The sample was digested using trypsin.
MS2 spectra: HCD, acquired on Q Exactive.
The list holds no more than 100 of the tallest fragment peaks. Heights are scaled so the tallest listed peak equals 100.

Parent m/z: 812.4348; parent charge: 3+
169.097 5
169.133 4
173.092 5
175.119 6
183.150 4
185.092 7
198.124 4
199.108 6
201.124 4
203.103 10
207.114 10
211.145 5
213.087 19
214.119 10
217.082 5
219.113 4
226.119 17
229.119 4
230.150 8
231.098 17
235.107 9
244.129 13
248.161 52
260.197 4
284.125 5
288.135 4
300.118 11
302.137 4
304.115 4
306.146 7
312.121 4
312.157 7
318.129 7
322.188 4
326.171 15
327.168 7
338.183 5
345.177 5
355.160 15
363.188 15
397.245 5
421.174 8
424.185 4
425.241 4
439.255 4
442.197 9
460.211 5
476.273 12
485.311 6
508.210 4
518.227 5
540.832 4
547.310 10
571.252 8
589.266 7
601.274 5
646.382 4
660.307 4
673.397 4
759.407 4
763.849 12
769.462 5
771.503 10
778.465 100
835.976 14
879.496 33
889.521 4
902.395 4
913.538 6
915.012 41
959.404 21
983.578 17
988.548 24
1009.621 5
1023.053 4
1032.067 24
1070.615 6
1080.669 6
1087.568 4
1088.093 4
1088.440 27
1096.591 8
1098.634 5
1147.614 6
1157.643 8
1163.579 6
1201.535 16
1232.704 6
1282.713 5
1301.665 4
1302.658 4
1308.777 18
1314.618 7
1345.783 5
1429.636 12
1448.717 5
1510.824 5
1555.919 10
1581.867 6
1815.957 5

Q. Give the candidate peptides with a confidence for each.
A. AATESFASDPILYRPVAVALDTK
ID confidence: almost certain, 99%

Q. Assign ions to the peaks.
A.
  778.465 y14++
  248.161 y2
  915.012 y17++
  879.496 y16++
  1032.067 y19++
  988.548 y18++
  959.404 b10-H2O
  213.087 internal DP
  226.119 b3-H2O
  231.098 internal TE
  355.160 b4-H2O
  326.171 internal DPI
  363.188 y3
  835.976 y15++
  244.129 b3
  476.273 y4
  300.118 internal SDP
  547.310 y5
  203.103 internal TE-CO
  207.114 internal SF-CO
  1555.919 y14
  442.197 b5-H2O
  235.107 internal SF
  230.150 y2-H2O
  1096.591 y20++
  421.174 internal FASD
  185.092 internal DP-CO
  318.129 internal TES
  306.146 internal SFA
  589.266 b6-H2O
  1232.704 y11
  913.538 y9
  217.082 internal ES
  769.462 y14-H2O++
  1345.783 y12
  173.092 y3-H2O++
  211.145 internal PI
  345.177 y3-H2O
  284.125 internal ATE-H2O
  439.255 internal DPIL
  660.307 b7-H2O
  219.113 internal FA
  288.135 internal SFA-H2O
  673.397 y12++
  183.150 internal PI-CO
  201.124 internal LD-CO
  646.382 y6
  1087.568 y20-H2O++
  1023.053 y19-H2O++
  229.119 internal LD
  302.137 internal ATE

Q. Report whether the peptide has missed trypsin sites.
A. It has none.